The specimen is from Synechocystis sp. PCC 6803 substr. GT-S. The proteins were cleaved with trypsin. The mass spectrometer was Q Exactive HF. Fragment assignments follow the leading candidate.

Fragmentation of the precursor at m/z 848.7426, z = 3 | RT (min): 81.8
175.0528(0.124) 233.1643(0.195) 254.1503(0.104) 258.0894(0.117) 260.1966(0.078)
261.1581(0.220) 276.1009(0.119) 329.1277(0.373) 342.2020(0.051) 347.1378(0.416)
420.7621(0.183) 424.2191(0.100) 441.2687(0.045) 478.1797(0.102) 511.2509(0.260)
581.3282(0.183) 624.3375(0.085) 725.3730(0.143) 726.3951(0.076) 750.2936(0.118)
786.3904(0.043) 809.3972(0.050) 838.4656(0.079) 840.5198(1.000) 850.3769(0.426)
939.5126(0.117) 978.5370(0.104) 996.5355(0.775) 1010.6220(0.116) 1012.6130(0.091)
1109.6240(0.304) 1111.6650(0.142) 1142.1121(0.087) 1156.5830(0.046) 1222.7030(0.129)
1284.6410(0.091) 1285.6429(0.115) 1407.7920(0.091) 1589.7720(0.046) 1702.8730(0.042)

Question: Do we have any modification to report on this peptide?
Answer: Yes, the following: carbamylation on the N-terminus.

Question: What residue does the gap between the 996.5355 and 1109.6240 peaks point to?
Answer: Gap: 113.0885 | Match: leucine or isoleucine (L/I) | Residue mass: 113.0841

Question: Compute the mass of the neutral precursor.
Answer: It comes to 2543.206 Da, via (m/z − 1.00728) × 3.

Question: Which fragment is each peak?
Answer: 261.16 [y2]; 424.22 [y3]; 511.25 [y4]; 624.34 [y5]; 725.37 [y6]; 838.47 [y7]; 939.51 [y8]; 996.54 [y9]; 1109.62 [y10]; 1222.70 [y11]; 1407.79 [y13]; 175.05 [b1]; 276.10 [b2]; 347.14 [b3]; 478.18 [b4]; 750.29 [b7]; 978.54 [y9-H2O]; 258.09 [b2-H2O]; 329.13 [b3-H2O]

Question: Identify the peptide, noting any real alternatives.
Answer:
#1 [Carbamyl]-MTAMSNASDNAGQLIGTLTLSYNK [probable, 90%]